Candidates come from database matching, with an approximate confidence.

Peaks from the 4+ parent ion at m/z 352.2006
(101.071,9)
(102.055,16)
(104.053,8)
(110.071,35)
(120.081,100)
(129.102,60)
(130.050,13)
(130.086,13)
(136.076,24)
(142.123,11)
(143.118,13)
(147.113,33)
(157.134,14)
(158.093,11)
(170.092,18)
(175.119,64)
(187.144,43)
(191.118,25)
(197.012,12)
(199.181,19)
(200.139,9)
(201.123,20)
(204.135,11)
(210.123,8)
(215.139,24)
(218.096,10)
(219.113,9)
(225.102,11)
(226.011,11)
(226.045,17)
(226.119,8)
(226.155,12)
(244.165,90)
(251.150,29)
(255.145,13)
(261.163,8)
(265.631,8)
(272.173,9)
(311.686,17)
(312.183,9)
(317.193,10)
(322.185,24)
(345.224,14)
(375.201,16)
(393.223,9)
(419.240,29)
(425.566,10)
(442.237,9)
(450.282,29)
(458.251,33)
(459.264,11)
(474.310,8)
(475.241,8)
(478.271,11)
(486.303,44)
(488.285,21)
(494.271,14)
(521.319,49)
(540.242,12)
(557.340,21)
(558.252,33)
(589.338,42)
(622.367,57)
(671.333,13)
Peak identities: 147.113: y1 | 450.282: y3 | 521.319: y4 | 261.163: y4++ | 622.367: y5 | 311.686: y5++ | 671.333: b7 | 129.102: y1-H2O | 130.086: y1-NH3 | 143.118: a2 | 102.055: immonium E | 120.081: immonium F
Candidate: IGDKEGALTAFRK
Confidence in the match: strong, 90%
Mods: none; Theoretical neutral mass: 1404.7725 Da; Precursor error: +0.6 ppm; Explained intensity: 29%; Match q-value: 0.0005; Order taken from the database: I1-A7, F11-R12

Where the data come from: The study covers Homo sapiens and Mus musculus. The sample was digested using trypsin. The data come from Q Exactive.